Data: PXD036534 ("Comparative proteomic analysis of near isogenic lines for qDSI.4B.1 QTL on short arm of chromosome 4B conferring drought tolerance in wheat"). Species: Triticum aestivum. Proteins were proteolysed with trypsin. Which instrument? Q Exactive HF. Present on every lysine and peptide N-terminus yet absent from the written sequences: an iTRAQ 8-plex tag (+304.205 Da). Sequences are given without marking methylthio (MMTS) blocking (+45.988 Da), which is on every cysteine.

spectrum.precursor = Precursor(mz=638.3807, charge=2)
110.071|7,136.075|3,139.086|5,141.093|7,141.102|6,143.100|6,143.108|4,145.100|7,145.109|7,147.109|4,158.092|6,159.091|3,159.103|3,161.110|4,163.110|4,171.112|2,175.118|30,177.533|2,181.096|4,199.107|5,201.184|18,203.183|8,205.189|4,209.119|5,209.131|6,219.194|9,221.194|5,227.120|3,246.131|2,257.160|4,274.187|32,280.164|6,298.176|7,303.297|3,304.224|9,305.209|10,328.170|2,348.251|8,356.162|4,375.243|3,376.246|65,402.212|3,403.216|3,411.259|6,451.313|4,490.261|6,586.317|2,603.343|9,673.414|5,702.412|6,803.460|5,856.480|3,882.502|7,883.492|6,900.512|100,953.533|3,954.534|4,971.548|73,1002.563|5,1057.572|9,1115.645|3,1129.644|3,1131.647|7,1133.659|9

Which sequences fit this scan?
* APTVLSEVR	almost certain, 99%

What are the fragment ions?
y8 at 900.512 | b1 at 376.246 | y2 at 274.187 | y1 at 175.118 | whole tag at 305.209 | y5 at 603.343 | a1 at 348.251 | int(PTV) at 298.176 | y8-H2O at 882.502 | y4 at 490.261 | int(PTVL) at 411.259 | y1-NH3 at 158.092 | y6 at 702.412 | y8-NH3 at 883.492 | int(PTV-H2O) at 280.164 | int(PT) at 199.107 | y7 at 803.460 | b4 at 673.414 | y2-NH3 at 257.160 | int(PT-H2O) at 181.096 | y5-NH3 at 586.317 | int(PT-CO) at 171.112

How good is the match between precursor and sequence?
Taking 638.3823 as the calculated m/z, the error equals -2.6 ppm.

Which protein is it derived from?
Glycosyl hydrolase family 95 N-terminal domain-containing protein (CFC21_062585, A0A9R1GWG1), residues 97 to 105; the same sequence is also encoded elsewhere (other genes: 6).

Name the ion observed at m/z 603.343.
m/z 603.343: y5, the last 5 residues (LSEVR), charge 1+.

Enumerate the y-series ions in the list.
y1, y2, y4, y5, y6, y7 and y8.